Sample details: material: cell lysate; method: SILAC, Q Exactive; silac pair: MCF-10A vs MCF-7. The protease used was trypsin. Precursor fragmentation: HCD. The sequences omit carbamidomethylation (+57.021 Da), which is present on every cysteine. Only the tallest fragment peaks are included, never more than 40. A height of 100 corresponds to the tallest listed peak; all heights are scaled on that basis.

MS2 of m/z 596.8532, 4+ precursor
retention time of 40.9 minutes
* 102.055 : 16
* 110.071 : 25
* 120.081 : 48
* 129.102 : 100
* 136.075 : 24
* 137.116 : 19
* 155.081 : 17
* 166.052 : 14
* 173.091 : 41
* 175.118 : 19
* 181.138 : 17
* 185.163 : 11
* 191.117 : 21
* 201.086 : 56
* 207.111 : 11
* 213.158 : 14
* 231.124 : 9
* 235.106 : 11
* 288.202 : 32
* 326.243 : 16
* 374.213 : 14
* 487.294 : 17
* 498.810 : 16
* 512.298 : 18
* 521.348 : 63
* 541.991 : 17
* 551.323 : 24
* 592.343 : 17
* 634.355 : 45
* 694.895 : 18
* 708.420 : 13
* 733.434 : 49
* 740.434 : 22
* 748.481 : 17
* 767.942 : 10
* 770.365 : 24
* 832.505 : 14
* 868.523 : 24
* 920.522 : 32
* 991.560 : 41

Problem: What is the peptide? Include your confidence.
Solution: LVRELEKKFSGKHVVFIAQR
Chance of being right: 99%

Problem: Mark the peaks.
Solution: 175.118 y(1) +R | 374.213 y(3) +AQ | 487.294 y(4) +I | 634.355 y(5) +F | 733.434 y(6) +V | 832.505 y(7) +V | 694.895 y(12) 2+ | 213.158 b(2) +LV | 740.434 b(6) | 868.523 b(7) +K | 498.810 b(8) 2+ +K | 708.420 b(12) 2+ | 551.323 b(14) 3+ +HV | 767.942 b(13)-H2O 2+ | 185.163 a(2) | 592.343 parent-H2O 4+ | 102.055 imm(E) | 110.071 imm(H) | 120.081 imm(F)

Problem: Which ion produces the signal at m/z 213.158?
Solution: The signal at m/z 213.158 is annotated b(2): the first 2 residues (LV), charge 1+.